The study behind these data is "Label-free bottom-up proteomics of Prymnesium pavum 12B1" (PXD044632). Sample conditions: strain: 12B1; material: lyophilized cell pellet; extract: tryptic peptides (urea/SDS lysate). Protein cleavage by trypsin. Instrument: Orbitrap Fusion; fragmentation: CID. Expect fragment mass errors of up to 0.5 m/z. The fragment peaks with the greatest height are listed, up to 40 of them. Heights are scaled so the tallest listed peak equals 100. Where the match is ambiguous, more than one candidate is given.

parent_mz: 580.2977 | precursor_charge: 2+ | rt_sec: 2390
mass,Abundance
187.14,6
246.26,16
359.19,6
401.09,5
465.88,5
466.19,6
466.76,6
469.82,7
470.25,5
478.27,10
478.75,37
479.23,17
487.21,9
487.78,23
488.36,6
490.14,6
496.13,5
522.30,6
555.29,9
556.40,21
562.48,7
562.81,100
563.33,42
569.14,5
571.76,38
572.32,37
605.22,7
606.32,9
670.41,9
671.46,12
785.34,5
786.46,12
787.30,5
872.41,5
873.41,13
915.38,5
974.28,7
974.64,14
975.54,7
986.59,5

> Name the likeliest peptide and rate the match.
VSTSDDPVIAR, 99%

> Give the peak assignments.
246.26	y2
359.19	y3
555.29	y5
670.41	y6
785.34	y7
872.41	y8
487.21	y9++
187.14	b2
490.14	b5
605.22	b6
478.27	y9-H2O++
571.76	prec-H2O++

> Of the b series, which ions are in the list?
b2, b5 and b6.

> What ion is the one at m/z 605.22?
The identity of the m/z 605.22 peak is b6: the first 6 residues (VSTSDD), charge 1+.

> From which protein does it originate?
Eukaryotic translation initiation factor 3 subunit D (AB1Y20_009702, A0AB34K1L3), residues 231 to 241.